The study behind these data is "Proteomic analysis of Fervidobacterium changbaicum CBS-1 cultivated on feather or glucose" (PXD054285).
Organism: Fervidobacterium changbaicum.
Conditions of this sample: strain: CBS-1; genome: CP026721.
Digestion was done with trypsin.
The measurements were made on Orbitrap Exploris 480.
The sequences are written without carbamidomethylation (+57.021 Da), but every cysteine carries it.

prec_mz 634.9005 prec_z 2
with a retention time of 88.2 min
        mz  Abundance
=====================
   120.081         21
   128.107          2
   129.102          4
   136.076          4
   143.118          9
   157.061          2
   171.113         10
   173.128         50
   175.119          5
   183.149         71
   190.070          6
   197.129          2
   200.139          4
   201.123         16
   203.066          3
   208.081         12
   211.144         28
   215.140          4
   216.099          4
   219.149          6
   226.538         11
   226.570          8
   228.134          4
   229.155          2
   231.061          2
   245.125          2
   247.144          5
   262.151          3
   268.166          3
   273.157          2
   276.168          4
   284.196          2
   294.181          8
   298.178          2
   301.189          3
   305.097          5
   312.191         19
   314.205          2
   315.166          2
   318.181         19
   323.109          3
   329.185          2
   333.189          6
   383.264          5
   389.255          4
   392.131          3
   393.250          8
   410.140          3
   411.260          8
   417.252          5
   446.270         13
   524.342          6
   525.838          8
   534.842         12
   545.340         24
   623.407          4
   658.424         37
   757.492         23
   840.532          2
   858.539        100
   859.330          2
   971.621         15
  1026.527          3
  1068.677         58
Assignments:
ion	m/z
y1 +R	175.12
y2 +S	262.15
y3 +A	333.19
y4 +L	446.27
y5 +V	545.34
y6 +L	658.42
y7 +V	757.49
y8 +T	858.54
y9 +I	971.62
y10 +P	1068.68
y10++	534.84
b2 +TV	201.12
b3 +P	298.18
b4 +I	411.26
y2-NH3	245.13
y8-H2O	840.53
y10-H2O++	525.84
b4-H2O	393.25
a2	173.13
a4	383.26
internal-PI-CO	183.15
internal-VP	197.13
internal-PI	211.14
internal-IT	215.14
internal-VLA	284.20
internal-PIT-H2O	294.18
internal-PIT	312.19
internal-ITV	314.21
internal-PITVL	524.34
internal-PITVLV	623.41
Candidate: TVPITVLVLASR
Certainty: 99%
PTMs: none; Elemental formula: C58H105N15O16; Monoisotopic mass: 1267.7864 Da; Error: +0.1 ppm; Explained intensity: 75%; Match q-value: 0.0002; Protein's organism: Fervidobacterium changbaicum